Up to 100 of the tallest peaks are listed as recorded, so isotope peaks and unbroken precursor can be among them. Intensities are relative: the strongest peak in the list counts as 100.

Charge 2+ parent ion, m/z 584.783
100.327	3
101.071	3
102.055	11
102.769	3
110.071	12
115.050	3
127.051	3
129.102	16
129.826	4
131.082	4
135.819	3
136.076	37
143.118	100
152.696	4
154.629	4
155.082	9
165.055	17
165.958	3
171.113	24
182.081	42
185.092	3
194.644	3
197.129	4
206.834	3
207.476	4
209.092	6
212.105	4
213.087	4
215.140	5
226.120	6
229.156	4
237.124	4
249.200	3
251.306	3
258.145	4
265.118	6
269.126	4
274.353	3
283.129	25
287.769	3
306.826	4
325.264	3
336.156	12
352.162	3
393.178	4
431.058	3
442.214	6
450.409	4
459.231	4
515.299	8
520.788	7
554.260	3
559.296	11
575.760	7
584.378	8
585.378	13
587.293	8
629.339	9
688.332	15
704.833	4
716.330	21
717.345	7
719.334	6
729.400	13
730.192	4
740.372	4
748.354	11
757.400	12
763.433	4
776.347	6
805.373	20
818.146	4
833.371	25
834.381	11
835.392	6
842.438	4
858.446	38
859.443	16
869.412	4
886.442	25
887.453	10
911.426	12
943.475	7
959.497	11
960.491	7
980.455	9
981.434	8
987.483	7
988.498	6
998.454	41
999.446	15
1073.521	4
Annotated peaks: 182.081 = y1 +Y; 283.129 = y2 +T; 911.426 = y7; 998.454 = y8 +S; 171.113 = b2 +GL; 258.145 = b3 +S; 515.299 = b5 +TR; 629.339 = b6 +N; 757.400 = b7 +Q; 886.442 = b8 +E; 987.483 = b9 +T; 265.118 = y2-H2O; 980.455 = y8-H2O; 981.434 = y8-NH3; 740.372 = b7-NH3; 869.412 = b8-NH3; 143.118 = a2; 729.400 = a7; 858.446 = a8; 959.497 = a9; 459.231 = internal-STRN; 101.071 = imm. Q; 102.055 = imm. E; 136.076 = imm. Y; 859.443 = a8 13C
Best hit: GLSTRNQETY [99%]
Mods: none
Elemental formula: C48H77N15O19
Matched intensity: 52%
Taxon: Homo sapiens

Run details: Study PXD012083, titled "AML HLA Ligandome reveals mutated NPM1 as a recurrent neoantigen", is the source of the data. The sample analysed here came from Homo sapiens. Conditions of this sample: material: peripheral blood mononuclear cells; clinical group: acute myeloid leukemia; extract: HLA-bound peptides (immunoprecipitation). Keep in mind that nobody digested this sample with a protease before measuring it. These are HCD spectra.